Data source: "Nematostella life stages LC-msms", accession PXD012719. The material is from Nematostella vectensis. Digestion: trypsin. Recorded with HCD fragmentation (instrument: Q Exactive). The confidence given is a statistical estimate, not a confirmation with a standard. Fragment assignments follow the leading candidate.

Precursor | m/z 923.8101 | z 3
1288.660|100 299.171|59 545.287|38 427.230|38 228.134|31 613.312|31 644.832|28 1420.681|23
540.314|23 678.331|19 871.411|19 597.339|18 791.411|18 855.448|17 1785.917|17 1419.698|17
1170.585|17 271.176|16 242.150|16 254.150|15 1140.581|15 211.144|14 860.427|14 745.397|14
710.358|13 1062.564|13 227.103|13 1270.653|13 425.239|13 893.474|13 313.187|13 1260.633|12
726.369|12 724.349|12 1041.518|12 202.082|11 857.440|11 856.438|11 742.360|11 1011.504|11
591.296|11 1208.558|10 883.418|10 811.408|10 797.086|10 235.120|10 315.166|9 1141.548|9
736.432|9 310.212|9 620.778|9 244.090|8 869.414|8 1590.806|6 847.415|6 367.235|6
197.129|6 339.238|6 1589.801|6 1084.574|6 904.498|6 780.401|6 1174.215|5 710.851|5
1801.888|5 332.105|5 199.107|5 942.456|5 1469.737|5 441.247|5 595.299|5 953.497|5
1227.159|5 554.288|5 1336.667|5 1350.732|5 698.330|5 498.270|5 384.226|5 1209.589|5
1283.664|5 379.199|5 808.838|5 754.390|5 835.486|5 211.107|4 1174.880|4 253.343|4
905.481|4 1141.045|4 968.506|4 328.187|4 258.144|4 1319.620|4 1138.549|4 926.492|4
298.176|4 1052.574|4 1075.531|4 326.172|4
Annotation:
mz,ion
254.150,internal PVG
258.144,y(2)-H2O
271.176,a(3)
299.171,b(3)
310.212,internal LPV
313.187,internal ALQ
332.105,internal GNC(cam)
367.235,internal LPVG
427.230,b(4)
540.314,b(5)
591.296,y(5)
597.339,b(6)
644.832,y(12)²⁺
678.331,y(6)
710.358,y(13)²⁺
791.411,y(7)
871.411,b(8)
893.474,y(17)²⁺
904.498,y(8)
1062.564,y(10)
1270.653,y(12)-H2O
1283.664,y(24)-H2O²⁺
1288.660,y(12)
1350.732,b(13)
1419.698,y(13)
1589.801,y(15)
1590.806,y(15) M+1
1785.917,y(17)
Possible peptides:
* (carb)-AALQIGNC(cam)LPVGIMPEGTIISSVEEK: probable, 90%
PTMs: carbamylation on the N-terminus and carbamidomethylation on C8 | Chemical formula: C119H201N31O40S2 | Error: -0.1 ppm | Intensity explained: 44% | Precursor neutral mass: 2768.408 Da